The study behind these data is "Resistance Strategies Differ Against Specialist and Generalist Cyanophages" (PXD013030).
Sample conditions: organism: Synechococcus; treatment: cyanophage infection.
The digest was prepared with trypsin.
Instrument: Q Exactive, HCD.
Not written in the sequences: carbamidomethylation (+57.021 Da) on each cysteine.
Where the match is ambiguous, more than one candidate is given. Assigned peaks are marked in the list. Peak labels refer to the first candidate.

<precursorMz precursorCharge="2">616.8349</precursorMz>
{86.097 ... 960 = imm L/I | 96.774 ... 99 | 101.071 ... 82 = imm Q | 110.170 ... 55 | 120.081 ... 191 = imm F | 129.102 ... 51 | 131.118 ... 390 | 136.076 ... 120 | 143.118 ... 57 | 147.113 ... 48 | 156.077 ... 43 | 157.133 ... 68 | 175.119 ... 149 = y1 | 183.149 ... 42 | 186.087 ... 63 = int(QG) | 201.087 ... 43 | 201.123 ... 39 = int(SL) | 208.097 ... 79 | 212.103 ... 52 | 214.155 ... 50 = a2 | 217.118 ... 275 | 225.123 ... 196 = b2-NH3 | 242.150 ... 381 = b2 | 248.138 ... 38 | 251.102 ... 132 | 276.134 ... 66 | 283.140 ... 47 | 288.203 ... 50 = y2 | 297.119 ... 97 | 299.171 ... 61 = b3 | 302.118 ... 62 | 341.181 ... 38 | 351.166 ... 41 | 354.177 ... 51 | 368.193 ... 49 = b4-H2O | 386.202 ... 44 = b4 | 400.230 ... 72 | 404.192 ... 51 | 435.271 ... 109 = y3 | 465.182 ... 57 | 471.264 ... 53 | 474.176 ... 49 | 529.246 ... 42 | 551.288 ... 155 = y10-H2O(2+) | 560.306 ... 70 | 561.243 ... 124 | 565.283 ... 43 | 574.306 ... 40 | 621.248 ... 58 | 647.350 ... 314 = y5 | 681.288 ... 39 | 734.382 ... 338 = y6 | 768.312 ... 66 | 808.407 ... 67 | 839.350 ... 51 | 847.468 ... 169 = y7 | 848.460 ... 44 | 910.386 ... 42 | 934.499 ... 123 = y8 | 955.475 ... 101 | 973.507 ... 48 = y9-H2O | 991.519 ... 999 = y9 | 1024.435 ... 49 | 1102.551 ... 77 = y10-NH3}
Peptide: LQGSLSPDFIR
Probability: 99%
Alternatives: none found
Mass error: -0.7 ppm; Explained intensity: 60%; Cleavages seen: 8 of 10; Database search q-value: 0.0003; Neutral mass: 1231.655 Da